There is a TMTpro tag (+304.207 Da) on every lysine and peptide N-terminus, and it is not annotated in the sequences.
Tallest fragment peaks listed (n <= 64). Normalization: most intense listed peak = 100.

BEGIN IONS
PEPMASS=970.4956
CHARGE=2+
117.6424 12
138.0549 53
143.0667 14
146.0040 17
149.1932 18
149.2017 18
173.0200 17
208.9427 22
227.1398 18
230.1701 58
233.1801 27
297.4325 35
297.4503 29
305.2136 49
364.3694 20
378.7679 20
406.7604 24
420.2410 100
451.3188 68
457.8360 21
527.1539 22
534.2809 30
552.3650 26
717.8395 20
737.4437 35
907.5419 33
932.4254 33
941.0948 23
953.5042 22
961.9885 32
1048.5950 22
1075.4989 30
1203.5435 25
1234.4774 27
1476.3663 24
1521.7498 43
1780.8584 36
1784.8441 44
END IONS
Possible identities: {"N[Deamidated]GGPGEDAAEGQTK": "85%", "other": "15%"}
Modifications: deamidation on N1
Monoisotopic mass: 1938.9780 Da
Matched intensity: 34%
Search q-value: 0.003
Protein match: Cell growth-regulating nucleolar protein (Lyar, Q08288)
Residues: 260-273
Marked peaks: 305.21 is whole tag, 420.24 is b1, 451.32 is y1, 534.28 is b3, 552.37 is y2, 737.44 is y4, 932.43 is b7, 961.99 is precursor-NH3++, 1203.54 is b10

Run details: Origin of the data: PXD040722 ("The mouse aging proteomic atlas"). Sample organism: Mus musculus. Conditions of this sample: strain: C57BL/6J; genotype: wild type; mixed in run: ages 6, 15, 24 and 30 months. Digested with trypsin. MS used: Orbitrap Fusion Lumos.